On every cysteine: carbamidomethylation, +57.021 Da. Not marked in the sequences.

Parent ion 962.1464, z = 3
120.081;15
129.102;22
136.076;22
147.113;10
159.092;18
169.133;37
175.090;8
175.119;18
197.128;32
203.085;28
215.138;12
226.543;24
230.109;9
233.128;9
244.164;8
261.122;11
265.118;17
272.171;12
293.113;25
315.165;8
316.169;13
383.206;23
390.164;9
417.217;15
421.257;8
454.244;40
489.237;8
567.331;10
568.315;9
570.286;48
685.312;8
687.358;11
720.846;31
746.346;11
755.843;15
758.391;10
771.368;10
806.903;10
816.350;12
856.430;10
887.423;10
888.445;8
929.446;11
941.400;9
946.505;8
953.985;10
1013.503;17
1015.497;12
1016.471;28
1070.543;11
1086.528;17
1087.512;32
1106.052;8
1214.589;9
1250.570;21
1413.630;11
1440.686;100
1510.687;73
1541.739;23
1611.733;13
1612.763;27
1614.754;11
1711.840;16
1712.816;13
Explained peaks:
m/z 120.081: F immonium
m/z 136.076: Y immonium
m/z 159.092: W immonium
m/z 169.133: internal PV-CO
m/z 175.119: y1
m/z 197.128: internal PV
m/z 265.118: a2
m/z 293.113: b2
m/z 315.165: internal GTGV
m/z 383.206: internal PVW
m/z 390.164: b3
m/z 421.257: y3
m/z 454.244: internal PVWA
m/z 489.237: b4
m/z 567.331: internal PVWAI
m/z 687.358: y5
m/z 720.846: y12++
m/z 746.346: b6
m/z 758.391: y6
m/z 771.368: y13++
m/z 806.903: y14++
m/z 856.430: y15++
m/z 887.423: y7
m/z 1013.503: y19++
m/z 1015.497: y8
m/z 1086.528: y9
m/z 1214.589: y10
m/z 1440.686: y12
m/z 1541.739: y13
m/z 1612.763: y14
m/z 1711.840: y15
Call: YEPVWAIGTGVVATPEQAQEAHEFVR (confidence 99%)
Error: -0.6 ppm; Share of listed intensity explained: 53%; Bond coverage: 17 of 25; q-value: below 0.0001; Source protein: Triosephosphate isomerase (tpiA, H9UA75); Organism: Fervidobacterium pennivorans; Precursor neutral mass: 2883.417 Da

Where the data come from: Sample species: Fervidobacterium pennivorans DSM 9078. Recorded for this sample: strain: DSM 9078; genome: CP003260. Digestion enzyme: trypsin. What were the spectra measured on? Orbitrap Exploris 480.